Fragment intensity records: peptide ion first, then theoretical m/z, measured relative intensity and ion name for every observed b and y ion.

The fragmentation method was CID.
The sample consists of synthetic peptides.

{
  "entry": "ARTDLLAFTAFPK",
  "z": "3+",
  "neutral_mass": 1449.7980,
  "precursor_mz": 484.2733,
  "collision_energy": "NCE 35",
  "peak_mz": [244.17, 279.16, 282.16, 329.19, 335.70, 355.70, 371.22, 391.23, 444.22, 447.76, 462.27, 495.27, 530.79, 557.30, 563.32, 604.33, 612.34, 652.85, 670.39, 690.39, 710.39, 741.43, 781.42, 888.49],
  "RelativeIntensity": [103, 69, 103, 310, 482, 620, 827, 792, 551, 276, 999, 241, 207, 448, 586, 241, 172, 69, 689, 34, 723, 482, 413, 34],
  "assignment": ["y2", "b5²⁺", "y5²⁺", "b3", "b6²⁺", "y6²⁺", "b7²⁺", "y3", "b4", "y8²⁺", "y4", "b9²⁺", "b10²⁺", "b5", "y5", "b11²⁺", "y11²⁺", "b12²⁺", "b6", "y12²⁺", "y6", "b7", "y7", "b8"]
}

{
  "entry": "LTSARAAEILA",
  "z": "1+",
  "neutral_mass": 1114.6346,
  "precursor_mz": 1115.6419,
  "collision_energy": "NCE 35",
  "peak_mz": [529.31, 600.35, 671.38, 743.44, 800.43, 814.48, 901.51, 913.51, 1002.56, 1026.59],
  "RelativeIntensity": [160, 60, 110, 60, 999, 100, 100, 270, 30, 529],
  "assignment": ["b5", "b6", "b7", "y7", "b8", "y8", "y9", "b9", "y10", "b10"]
}

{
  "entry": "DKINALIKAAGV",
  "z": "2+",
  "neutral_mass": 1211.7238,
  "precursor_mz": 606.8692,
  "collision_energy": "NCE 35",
  "peak_mz": [175.11, 244.13, 246.14, 279.68, 317.18, 328.19, 357.21, 371.74, 384.73, 428.77, 445.28, 448.78, 471.26, 484.30, 485.31, 519.82, 542.29, 548.33, 549.36, 558.36, 655.38, 671.45, 742.48, 768.46, 856.53, 896.56, 967.59, 969.61, 1038.63, 1095.65],
  "RelativeIntensity": [20, 190, 40, 10, 70, 120, 320, 10, 140, 70, 769, 50, 120, 260, 50, 410, 480, 260, 460, 819, 400, 569, 410, 819, 999, 200, 190, 659, 110, 20],
  "assignment": ["y2", "b2", "y3", "y6²⁺", "y4", "b6²⁺", "b3", "y8²⁺", "b7²⁺", "y9²⁺", "y5", "b8²⁺", "b4", "b9²⁺", "y10²⁺", "b10²⁺", "b5", "b11²⁺", "y11²⁺", "y6", "b6", "y7", "y8", "b7", "y9", "b8", "b9", "y10", "b10", "b11"]
}

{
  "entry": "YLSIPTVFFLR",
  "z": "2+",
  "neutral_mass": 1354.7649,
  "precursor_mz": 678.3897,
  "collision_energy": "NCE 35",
  "peak_mz": [277.15, 364.19, 435.27, 440.26, 477.27, 496.80, 582.34, 782.46, 879.51, 992.59, 1079.62],
  "RelativeIntensity": [120, 80, 20, 50, 70, 20, 50, 20, 999, 40, 260],
  "assignment": ["b2", "b3", "y3", "y7²⁺", "b4", "y8²⁺", "y4", "y6", "y7", "y8", "y9"]
}

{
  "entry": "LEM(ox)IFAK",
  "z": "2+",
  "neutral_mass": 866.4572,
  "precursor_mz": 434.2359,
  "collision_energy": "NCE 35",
  "peak_mz": [147.11, 218.15, 243.13, 365.22, 377.69, 390.17, 478.30, 503.25, 625.34, 650.32, 721.36, 754.38],
  "RelativeIntensity": [40, 60, 320, 120, 20, 100, 160, 40, 999, 50, 70, 270],
  "assignment": ["y1", "y2", "b2", "y3", "y6²⁺", "b3", "y4", "b4", "y5", "b5", "b6", "y6"]
}

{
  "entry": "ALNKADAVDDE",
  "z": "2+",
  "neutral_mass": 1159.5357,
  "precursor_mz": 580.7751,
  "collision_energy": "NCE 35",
  "peak_mz": [185.13, 263.09, 299.17, 342.69, 378.11, 392.22, 427.27, 449.74, 477.18, 498.30, 507.25, 545.26, 548.22, 613.33, 663.25, 684.37, 734.28, 783.44, 862.38, 898.46, 976.42, 1013.49],
  "RelativeIntensity": [60, 130, 20, 20, 529, 30, 70, 40, 150, 430, 589, 80, 150, 160, 90, 210, 80, 999, 60, 250, 160, 220],
  "assignment": ["b2", "y2", "b3", "b7²⁺", "y3", "b8²⁺", "b4", "b9²⁺", "y4", "b5", "b10²⁺", "y10²⁺", "y5", "b6", "y6", "b7", "y7", "b8", "y8", "b9", "y9", "b10"]
}

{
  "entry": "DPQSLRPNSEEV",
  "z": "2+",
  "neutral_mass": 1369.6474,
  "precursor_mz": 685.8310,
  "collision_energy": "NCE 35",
  "peak_mz": [247.13, 341.15, 428.18, 463.20, 498.25, 541.26, 562.77, 577.25, 579.79, 627.29, 628.32, 674.30, 697.36, 830.40, 908.46, 943.48, 995.49, 1030.52, 1124.53, 1158.57, 1253.58],
  "RelativeIntensity": [10, 20, 50, 20, 20, 70, 120, 50, 50, 999, 170, 310, 340, 220, 50, 70, 50, 120, 180, 10, 20],
  "assignment": ["y2", "b3", "b4", "y4", "b9²⁺", "b5", "b10²⁺", "y5", "y10²⁺", "b11²⁺", "y11²⁺", "y6", "b6", "y7", "b8", "y8", "b9", "y9", "b10", "y10", "b11"]
}

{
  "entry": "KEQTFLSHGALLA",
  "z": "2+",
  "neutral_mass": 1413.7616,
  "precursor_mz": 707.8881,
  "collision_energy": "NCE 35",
  "peak_mz": [514.76, 550.28, 579.32, 581.34, 606.82, 634.32, 643.84, 663.36, 668.37, 747.40, 781.46, 834.44, 928.53, 971.49, 1028.52, 1029.57, 1099.55, 1157.63, 1212.64, 1286.67],
  "RelativeIntensity": [20, 240, 30, 40, 769, 30, 10, 999, 70, 60, 30, 40, 20, 60, 10, 30, 40, 20, 20, 30],
  "assignment": ["b9²⁺", "b10²⁺", "y11²⁺", "y6", "b11²⁺", "b5", "y12²⁺", "b12²⁺", "y7", "b6", "y8", "b7", "y9", "b8", "b9", "y10", "b10", "y11", "b11", "y12"]
}

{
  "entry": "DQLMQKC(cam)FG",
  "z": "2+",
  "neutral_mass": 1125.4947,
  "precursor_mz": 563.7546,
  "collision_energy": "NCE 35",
  "peak_mz": [223.11, 244.09, 357.18, 372.69, 383.14, 385.67, 442.21, 452.70, 488.22, 506.24, 511.23, 526.24, 616.28, 639.29, 744.37, 770.33, 883.42, 904.40],
  "RelativeIntensity": [128, 255, 255, 42, 106, 42, 64, 149, 298, 255, 340, 999, 128, 298, 106, 319, 255, 361],
  "assignment": ["y2", "b2", "b3", "b6²⁺", "y3", "y6²⁺", "y7²⁺", "b7²⁺", "b4", "y8²⁺", "y4", "b8²⁺", "b5", "y5", "b6", "y6", "y7", "b7"]
}